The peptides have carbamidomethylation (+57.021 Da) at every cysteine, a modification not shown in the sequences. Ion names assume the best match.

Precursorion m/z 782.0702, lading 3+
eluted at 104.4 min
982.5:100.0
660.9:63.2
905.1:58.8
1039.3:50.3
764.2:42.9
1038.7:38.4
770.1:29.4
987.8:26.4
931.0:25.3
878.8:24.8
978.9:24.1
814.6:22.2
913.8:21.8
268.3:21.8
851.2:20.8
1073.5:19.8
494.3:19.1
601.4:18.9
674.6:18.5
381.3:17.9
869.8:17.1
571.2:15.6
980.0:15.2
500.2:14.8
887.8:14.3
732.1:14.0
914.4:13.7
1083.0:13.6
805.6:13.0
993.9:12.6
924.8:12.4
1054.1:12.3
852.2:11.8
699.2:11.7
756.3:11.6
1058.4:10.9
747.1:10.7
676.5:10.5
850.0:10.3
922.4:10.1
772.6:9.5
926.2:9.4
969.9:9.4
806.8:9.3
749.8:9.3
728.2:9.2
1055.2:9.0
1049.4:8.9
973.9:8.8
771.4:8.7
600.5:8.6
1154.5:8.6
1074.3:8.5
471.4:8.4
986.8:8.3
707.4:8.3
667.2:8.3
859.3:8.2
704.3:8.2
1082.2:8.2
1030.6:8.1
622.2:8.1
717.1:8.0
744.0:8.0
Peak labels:
268.3  y2
381.3  y3
494.3  y4
500.2  b5-18
571.2  b6-18
622.2  y5
676.5  b13^2
699.2  b7-18
814.6  y15^2
878.8  y16^2
905.1  y17-18^2
922.4  y8
926.2  b18^2
982.5  b19^2
987.8  y18^2
1039.3  b20^2
1058.4  y20^2
Candidates, best first:
1. EVAAFAQFGSDLDAATQQLLSR(+6), firm, 99%
Modified residues: a heavy SILAC label on R22 | Chemical formula: C96[13C]6H160N28O35 | Mass error: +3.6 ppm | Backbone bonds with an ion: 10 of 21 | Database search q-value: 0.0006 | Protein's organism: Mus musculus | Precursor neutral mass: 2343.189 Da

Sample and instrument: The sample under study is from Mus musculus. Digestion: trypsin. The instrument in this experiment was LTQ Orbitrap. MS2 resolution: low (0.5 m/z tolerance).